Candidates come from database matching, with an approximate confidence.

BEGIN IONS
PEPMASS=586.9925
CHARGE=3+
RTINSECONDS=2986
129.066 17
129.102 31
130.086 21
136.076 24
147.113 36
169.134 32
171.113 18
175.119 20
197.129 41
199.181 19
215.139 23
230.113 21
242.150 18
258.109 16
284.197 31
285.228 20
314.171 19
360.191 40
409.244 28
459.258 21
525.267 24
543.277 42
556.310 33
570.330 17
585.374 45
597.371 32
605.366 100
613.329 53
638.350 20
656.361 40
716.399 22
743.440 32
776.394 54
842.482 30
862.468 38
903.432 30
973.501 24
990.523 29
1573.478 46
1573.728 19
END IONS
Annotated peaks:
147.113 y(1)
409.244 y(3)
605.366 y(5)
862.468 y(7)
990.523 y(8)
215.139 b(2)
543.277 b(5)
656.361 b(6)
129.102 y(1)-H2O
130.086 y(1)-NH3
716.399 y(6)-NH3
973.501 y(8)-NH3
197.129 b(2)-H2O
525.267 b(5)-H2O
638.350 b(6)-H2O
230.113 int TQ
242.150 int IQ
258.109 int QE
314.171 int AEL
360.191 int PVY
459.258 int PVYV
136.076 imm(Y)
Top hit: ITQAELIQEQPVYVK
Posterior probability: 0.99
Modified residues: none
Chemical formula: C80H131N19O25
Theoretical neutral mass: 1757.9564 Da
Error: -0.4 ppm
Bond coverage: 8 of 14
Species: Schistosoma mansoni
Observed mass: 1757.956 Da

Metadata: The sample is from Schistosoma mansoni. Experimental condition: material: esophageal fragment; time: adult, 45 days after mouse infection. The enzyme used for digestion was trypsin.